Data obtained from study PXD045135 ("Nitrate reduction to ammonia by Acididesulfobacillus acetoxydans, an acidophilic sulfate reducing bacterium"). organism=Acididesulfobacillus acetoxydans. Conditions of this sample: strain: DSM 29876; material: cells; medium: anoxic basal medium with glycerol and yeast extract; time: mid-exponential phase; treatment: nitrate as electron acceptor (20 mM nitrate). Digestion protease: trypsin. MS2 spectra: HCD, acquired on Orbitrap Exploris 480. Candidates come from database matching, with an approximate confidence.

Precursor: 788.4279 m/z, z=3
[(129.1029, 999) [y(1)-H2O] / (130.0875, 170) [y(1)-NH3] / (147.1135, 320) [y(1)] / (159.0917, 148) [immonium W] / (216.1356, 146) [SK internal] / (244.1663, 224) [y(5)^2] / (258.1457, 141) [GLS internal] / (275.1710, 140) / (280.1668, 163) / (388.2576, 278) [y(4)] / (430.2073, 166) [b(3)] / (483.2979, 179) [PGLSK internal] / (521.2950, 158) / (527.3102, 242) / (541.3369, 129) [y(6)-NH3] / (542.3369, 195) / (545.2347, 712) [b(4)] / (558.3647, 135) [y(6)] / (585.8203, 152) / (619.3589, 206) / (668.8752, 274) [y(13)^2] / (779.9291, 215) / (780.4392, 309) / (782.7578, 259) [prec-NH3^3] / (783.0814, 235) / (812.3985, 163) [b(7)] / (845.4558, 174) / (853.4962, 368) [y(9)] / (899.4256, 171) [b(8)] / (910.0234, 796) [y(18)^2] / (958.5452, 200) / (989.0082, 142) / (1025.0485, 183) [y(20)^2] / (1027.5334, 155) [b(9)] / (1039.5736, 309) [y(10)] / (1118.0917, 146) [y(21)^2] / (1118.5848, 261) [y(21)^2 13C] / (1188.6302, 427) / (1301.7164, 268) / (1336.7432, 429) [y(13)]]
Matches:
  KWDDPGLSKPSLWGTHAVGALK: confident
Theoretical neutral mass: 2362.2434 Da
Intensity explained: 69%
Taxon: Acididesulfobacillus acetoxydans
Measured neutral mass: 2362.262 Da
Residues whose order the peaks leave open: P5-L7, P10-L12, G14-H16, G19-L21